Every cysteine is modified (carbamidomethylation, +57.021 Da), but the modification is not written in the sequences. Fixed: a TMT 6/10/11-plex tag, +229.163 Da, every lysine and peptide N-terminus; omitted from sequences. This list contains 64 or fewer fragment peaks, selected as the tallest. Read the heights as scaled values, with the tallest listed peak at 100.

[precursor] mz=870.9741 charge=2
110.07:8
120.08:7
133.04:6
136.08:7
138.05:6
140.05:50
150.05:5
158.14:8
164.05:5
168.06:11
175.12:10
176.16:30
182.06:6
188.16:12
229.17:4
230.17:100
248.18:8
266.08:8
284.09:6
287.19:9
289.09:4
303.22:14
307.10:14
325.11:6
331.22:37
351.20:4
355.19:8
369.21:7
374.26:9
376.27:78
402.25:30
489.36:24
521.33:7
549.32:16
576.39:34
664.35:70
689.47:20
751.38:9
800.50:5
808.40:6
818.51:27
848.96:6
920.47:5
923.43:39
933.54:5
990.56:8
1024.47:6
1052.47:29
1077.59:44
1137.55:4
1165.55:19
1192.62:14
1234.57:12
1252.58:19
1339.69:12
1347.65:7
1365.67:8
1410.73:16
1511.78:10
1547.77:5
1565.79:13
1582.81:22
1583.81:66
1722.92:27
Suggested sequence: TAFDSGDELSIK
Assignment confidence: 99%
Calculated mass: 1739.9347 Da | Mass error: -0.6 ppm | Explained intensity: 65% | Bond coverage: 11 of 11 | Species: Nematostella vectensis | Order taken from the database: none
Marked peaks: 230.17 = cleaved tag; 376.27 = y1; 664.35 = b4; 1077.59 = y8; 923.43 = b7; 331.22 = b1; 576.39 = y3; 402.25 = b2; 1052.47 = b8; 818.51 = y5; 489.36 = y2; 689.47 = y4; 1165.55 = b9; 1252.58 = b10; 549.32 = b3; 1410.73 = y11; 303.22 = a1; 1192.62 = y9; 1339.69 = y10; 1234.57 = b10-H2O; 374.26 = a2; 751.38 = b5; 990.56 = y7; 1365.67 = b11; 521.33 = a3; 1347.65 = b11-H2O; 120.08 = F immonium; 808.40 = b6; 1024.47 = a8; 933.54 = y6; 800.50 = y5-H2O; 1137.55 = a9

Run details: Origin (species): Nematostella vectensis. The sample: material: decellularized mesoglea (extracellular matrix). Peptides were produced with trypsin as the protease. Data were collected on Q Exactive.